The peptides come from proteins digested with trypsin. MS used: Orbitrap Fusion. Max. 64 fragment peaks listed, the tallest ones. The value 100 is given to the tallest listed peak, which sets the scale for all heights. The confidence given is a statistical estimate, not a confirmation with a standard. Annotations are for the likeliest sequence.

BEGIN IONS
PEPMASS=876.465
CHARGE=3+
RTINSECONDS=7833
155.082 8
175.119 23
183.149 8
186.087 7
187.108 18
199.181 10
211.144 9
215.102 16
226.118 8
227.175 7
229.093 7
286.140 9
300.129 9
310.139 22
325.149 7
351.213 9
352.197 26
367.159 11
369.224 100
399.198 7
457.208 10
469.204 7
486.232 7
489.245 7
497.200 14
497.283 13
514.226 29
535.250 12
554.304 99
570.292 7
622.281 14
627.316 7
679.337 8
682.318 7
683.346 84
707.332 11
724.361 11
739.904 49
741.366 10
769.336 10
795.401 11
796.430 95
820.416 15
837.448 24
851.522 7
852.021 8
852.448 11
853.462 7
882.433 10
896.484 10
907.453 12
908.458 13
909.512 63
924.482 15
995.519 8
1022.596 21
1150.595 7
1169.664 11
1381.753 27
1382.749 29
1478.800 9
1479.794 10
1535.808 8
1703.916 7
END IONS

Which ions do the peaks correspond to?
| m/z | ion |
|---|---|
| 175.119 | y1 +R |
| 369.224 | y3 +PP |
| 497.283 | y4 +Q |
| 554.304 | y5 +G |
| 683.346 | y6 +E |
| 796.430 | y7 +I |
| 909.512 | y8 +L |
| 1022.596 | y9 +L |
| 1169.664 | y10 +F |
| 1381.753 | y12 +PD |
| 1478.800 | y13 +P |
| 739.904 | y13++ |
| 1535.808 | y14 +G |
| 1703.916 | y16 +PA |
| 215.102 | b2 +DV |
| 286.140 | b3 +A |
| 514.226 | b5 +NN |
| 724.361 | b7 +PL |
| 837.448 | b8 +L |
| 924.482 | b9 +S |
| 351.213 | y3-H2O |
| 352.197 | y3-NH3 |
| 497.200 | b5-NH3 |
| 707.332 | b7-NH3 |
| 820.416 | b8-NH3 |
| 907.453 | b9-NH3 |
| 187.108 | a2 |
| 486.232 | a5 |
| 896.484 | a9 |
| 155.082 | GP internal |
| 183.149 | PL-CO internal |
| 186.087 | AN internal |
| 199.181 | LL-CO internal |
| 211.144 | PL internal |
| 226.118 | QP internal |
| 227.175 | LL internal |
| 229.093 | NN internal |
| 300.129 | ANN internal |
| 310.139 | PPD internal |
| 367.159 | GPPD internal |
| 399.198 | VANN internal |
| 457.208 | PPDF internal |
| 535.250 | PAGPPD internal |
| 570.292 | PPDFL internal |
| 908.458 | b9-NH3 M+1 |
| 1382.749 | y12 M+1 |
| 1479.794 | y13 M+1 |

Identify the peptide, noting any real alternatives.
DVANNPLLSPAGPPDFLLIEGQPPR
Chance of being right: 99%

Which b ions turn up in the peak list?
b2, b3, b5, b7, b8 and b9.

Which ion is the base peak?
The annotation at m/z 369.224 is y3, which stands for the last 3 residues (PPR), charge 1+.